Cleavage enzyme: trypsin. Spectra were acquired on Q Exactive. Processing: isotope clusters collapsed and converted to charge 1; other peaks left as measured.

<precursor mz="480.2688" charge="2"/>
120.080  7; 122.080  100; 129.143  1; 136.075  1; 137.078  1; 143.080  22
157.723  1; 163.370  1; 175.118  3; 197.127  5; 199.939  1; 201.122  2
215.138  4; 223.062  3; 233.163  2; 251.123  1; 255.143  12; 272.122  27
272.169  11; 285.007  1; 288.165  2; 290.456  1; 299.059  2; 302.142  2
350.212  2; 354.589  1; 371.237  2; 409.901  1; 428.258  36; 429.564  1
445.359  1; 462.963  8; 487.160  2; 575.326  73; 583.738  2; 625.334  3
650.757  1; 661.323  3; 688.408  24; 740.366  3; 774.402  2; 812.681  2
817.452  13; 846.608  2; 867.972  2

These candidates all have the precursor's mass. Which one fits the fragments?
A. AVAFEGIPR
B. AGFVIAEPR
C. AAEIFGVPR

Answer: C, AAEIFGVPR. Totals of matched b and y ions: 2 for A, 2 for B and 10 for C.

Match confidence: firm
Matched peaks: y1 (175.118), y2 (272.169), y3 (371.237), y4 (428.258), y5 (575.326), y5^2 (288.165), y6 (688.408), y7 (817.452), b2 (143.080), b3 (272.122), y2-17 (255.143), internal VP (197.127), F immonium (120.080)